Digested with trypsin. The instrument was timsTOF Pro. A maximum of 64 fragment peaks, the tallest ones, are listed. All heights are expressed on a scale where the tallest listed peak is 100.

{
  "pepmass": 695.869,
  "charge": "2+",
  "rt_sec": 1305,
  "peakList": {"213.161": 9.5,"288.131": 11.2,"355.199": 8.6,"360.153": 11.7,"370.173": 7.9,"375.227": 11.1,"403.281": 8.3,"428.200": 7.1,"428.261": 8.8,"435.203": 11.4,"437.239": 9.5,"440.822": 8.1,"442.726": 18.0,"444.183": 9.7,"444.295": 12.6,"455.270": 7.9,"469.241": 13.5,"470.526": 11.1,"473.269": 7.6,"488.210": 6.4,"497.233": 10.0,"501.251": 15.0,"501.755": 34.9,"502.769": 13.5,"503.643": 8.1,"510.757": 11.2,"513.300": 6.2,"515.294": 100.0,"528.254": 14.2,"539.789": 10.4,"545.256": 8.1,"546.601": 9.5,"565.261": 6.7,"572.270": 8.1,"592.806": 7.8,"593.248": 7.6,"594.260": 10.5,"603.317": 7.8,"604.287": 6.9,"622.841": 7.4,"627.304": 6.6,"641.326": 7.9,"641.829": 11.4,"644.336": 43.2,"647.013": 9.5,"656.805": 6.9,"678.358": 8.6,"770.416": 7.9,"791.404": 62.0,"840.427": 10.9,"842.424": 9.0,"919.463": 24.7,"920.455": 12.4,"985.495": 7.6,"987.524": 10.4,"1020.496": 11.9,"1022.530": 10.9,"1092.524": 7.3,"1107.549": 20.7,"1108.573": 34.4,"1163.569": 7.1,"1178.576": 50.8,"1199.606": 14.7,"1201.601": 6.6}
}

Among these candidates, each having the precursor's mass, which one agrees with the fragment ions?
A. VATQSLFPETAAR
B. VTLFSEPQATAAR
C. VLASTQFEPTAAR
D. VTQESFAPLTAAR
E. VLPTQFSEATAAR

C, i.e. VLASTQFEPTAAR. Count of matched b and y ions: 2 for A, 0 for B, 9 for C, 1 for D and 2 for E.

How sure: 0.99
Peak assignments:
515.294 y5
791.404 y7
1178.576 y11
644.336 y6
501.755 y9-H2O²⁺
919.463 y8
1107.549 y10
1199.606 b12-NH3
1020.496 y9
510.757 y9²⁺
213.161 b2
627.304 y6-NH3